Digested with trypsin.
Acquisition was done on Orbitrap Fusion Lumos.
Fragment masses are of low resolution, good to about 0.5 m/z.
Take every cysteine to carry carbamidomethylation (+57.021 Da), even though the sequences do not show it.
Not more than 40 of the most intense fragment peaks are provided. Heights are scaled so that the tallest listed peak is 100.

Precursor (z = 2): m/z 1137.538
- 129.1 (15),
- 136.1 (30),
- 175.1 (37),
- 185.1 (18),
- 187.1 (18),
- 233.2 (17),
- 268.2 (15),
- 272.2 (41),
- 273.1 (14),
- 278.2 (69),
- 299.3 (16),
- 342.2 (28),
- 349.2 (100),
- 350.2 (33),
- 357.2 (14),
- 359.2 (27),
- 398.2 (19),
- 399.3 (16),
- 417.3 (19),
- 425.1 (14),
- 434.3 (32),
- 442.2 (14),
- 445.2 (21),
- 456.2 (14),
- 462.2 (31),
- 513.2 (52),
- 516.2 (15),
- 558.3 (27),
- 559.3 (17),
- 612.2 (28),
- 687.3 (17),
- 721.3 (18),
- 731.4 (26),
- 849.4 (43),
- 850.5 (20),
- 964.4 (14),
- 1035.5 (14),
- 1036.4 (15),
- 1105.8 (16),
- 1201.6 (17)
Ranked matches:
#1 YNAIVNQM[Oxidation]GMTADQYAQALR, probability 65%
#2 YNAIVNQMGM[Oxidation]TADQYAQALR, probability 35%
The site of the modification is ambiguous.
Neutral mass: 2273.061 Da
Assigned peaks for the first candidate: y1 (175.1), b2 (278.2), y3-NH3 (342.2), b3 (349.2), b3 iso1 (350.2), y3 (359.2), a4 (434.3), b4-NH3 (445.2), b4 (462.2), y5 (558.3), y6 (721.3), y7 (849.4), y7 iso1 (850.5), y8 (964.4), y9 (1035.5)